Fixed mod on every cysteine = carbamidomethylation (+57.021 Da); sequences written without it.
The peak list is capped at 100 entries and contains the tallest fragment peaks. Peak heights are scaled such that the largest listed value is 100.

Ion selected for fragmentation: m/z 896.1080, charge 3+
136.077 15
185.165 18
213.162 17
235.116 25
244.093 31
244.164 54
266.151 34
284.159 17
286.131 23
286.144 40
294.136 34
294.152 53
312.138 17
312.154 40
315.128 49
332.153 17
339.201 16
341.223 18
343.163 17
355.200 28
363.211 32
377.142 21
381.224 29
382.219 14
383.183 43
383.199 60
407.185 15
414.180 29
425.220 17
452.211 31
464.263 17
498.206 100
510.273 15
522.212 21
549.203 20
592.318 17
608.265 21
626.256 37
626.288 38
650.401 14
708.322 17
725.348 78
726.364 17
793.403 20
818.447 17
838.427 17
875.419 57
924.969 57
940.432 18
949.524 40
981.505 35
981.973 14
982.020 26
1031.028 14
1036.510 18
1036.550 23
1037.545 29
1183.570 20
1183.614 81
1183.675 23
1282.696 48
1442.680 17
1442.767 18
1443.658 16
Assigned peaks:
m/z 244.164: y2
m/z 381.224: y3
m/z 650.401: y6
m/z 949.524: y9
m/z 1036.550: y10
m/z 1183.614: y11
m/z 592.318: y11^2
m/z 1282.696: y12
m/z 875.419: y16^2
m/z 924.969: y17^2
m/z 981.505: y18^2
m/z 1031.028: y19^2
m/z 312.154: b3
m/z 383.199: b4
m/z 626.288: b6
m/z 725.348: b7
m/z 838.427: b8
m/z 818.447: y8-NH3
m/z 510.273: y10-NH3^2
m/z 608.265: b6-H2O
m/z 708.322: b7-NH3
m/z 284.159: a3
m/z 355.200: a4
m/z 185.165: VL-CO internal
m/z 213.162: VL internal
m/z 244.093: DQ internal
m/z 343.163: DQV internal
m/z 136.077: imm Y
m/z 1037.545: y10 13C
Possible sequences:
* (-17.03)-QTVADQVLVGSYCVFSNQGGLVHPK (confidence 0.99)
Modified residues: cyclisation to pyroglutamate on the N-terminus
Molecular formula: C119H184N32O37S
Monoisotopic mass: 2685.3221 Da
Precursor mass error: -7.4 ppm
Matched intensity: 50%
Bonds covered: 13 of 24
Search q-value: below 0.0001
Protein: Eukaryotic translation initiation factor 6 (EIF6, P56537)
Location: 140-164
Measured neutral mass: 2685.302 Da

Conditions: Taxonomy: Homo sapiens. Recorded for this sample: material: induced pluripotent stem cells; strain: 32R1-P32. Cleavage enzyme: trypsin. Which instrument? TripleTOF 5600.